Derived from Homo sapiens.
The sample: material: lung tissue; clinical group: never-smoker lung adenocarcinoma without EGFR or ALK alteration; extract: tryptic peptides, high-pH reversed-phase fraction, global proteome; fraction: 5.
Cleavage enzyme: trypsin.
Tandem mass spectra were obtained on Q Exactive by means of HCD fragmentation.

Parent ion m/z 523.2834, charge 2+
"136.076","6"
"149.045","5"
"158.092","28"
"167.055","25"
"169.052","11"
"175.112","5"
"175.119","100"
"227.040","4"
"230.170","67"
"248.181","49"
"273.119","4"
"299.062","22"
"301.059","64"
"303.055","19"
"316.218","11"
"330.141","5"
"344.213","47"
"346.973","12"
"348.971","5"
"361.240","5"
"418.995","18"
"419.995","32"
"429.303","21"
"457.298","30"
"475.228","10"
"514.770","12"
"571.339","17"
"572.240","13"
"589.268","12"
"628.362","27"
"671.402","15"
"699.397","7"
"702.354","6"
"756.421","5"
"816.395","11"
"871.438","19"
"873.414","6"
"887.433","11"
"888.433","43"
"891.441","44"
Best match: [TMT6plex]-NLNGAGDR (high)
PTMs: a TMT 6/10/11-plex tag on the N-terminus | Mass error: +0.7 ppm | Intensity explained: 53% | Backbone bonds with an ion: 7 of 7 | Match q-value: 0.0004 | Protein match: Protein PAT1 homolog 1 (PATL1, Q86TB9) | Taxon: Homo sapiens | Order taken from the database: none
Fragment ions: y_1-NH3 at 158.09, y_1 at 175.12, intact tag at 230.17, y_2-NH3 at 273.12, a_1 at 316.22, y_3-NH3 at 330.14, b_1 at 344.21, a_2 at 429.30, b_2 at 457.30, y_5 at 475.23, parent-NH3²⁺ at 514.77, b_3 at 571.34, y_6-NH3 at 572.24, y_6 at 589.27, b_4 at 628.36, a_5 at 671.40, b_5 at 699.40, y_7 at 702.35, b_6 at 756.42, b_7 at 871.44